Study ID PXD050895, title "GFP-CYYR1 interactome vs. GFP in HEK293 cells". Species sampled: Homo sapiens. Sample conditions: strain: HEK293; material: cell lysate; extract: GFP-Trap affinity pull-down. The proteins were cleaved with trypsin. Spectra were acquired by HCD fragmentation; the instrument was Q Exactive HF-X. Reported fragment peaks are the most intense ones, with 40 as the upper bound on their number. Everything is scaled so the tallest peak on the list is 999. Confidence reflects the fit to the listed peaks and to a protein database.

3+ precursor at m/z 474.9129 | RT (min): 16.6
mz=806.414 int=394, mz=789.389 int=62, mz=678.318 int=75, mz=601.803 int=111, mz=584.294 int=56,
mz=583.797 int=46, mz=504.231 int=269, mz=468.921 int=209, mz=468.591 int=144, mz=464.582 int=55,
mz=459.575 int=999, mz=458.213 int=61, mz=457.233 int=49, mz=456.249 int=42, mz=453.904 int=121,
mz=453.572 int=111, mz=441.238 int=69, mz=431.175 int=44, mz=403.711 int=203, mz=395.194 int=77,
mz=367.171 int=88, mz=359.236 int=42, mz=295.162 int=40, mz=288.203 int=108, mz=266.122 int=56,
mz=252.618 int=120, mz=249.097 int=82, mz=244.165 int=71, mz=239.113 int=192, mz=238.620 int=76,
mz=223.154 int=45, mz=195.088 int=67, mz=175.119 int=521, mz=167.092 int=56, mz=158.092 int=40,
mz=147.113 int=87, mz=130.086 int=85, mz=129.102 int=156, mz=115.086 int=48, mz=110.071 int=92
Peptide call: THQHIPYRENK [99%]
Mass error: +0.3 ppm
Bonds covered: 5 of 10
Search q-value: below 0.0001
Precursor neutral mass: 1421.717 Da
Peak identities: 147.113 -> y1, 806.414 -> y6, 403.711 -> y6^2, 239.113 -> b2, 367.171 -> b3, 504.231 -> b4, 252.618 -> b4^2, 129.102 -> y1-H2O, 130.086 -> y1-NH3, 789.389 -> y6-NH3, 395.194 -> y6-NH3^2, 584.294 -> y9-NH3^2, 110.071 -> imm(H)